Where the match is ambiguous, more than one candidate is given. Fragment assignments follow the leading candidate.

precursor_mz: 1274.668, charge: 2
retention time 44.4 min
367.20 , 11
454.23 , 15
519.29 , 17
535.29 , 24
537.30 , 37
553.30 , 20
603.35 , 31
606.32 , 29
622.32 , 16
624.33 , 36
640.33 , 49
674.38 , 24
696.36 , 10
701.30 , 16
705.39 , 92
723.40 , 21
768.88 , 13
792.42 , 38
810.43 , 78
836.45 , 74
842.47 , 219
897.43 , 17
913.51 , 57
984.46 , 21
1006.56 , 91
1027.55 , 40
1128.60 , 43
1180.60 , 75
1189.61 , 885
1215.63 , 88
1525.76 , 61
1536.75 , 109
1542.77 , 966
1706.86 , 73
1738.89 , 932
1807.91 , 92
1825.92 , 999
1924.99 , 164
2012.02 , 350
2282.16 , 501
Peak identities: {"y6": 603.35, "y7": 674.38, "y9": 842.47, "y10": 913.51, "y11": 1027.55, "y12": 1128.60, "y13": 1215.63, "y16": 1542.77, "y18": 1738.89, "y19": 1825.92, "y20": 1924.99, "y21": 2012.02, "y25^2": 1189.61, "b5": 537.30, "b6": 624.33, "b7": 723.40, "b8": 810.43, "b10": 1006.56, "b17": 1706.86, "y19-H2O": 1807.91, "y25-H2O^2": 1180.60, "b5-H2O": 519.29, "b6-H2O": 606.32, "b7-H2O": 705.39, "b8-H2O": 792.42, "int PPTA": 367.20, "int PPTAS": 454.23, "int PPTASV": 553.30}
First choice: [+57.0215]-LPPTASVSPVPTESTNAPAAGSAIQK, probability 85%
Calculated monoisotopic mass: 2547.3180 Da
Explained intensity: 86%
Source protein: Nucleic acid binding protein (LOC102601596, M1CKN2)
Protein's organism: Solanum tuberosum
Order not shown by the fragments: P2-A5, P9-V10, P11-E13, P18-A19, G21-K26

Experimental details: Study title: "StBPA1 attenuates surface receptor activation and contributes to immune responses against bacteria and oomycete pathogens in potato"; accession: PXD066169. The material is from Solanum tuberosum. The proteins were cleaved with trypsin. For these measurements the instrument was Q Exactive.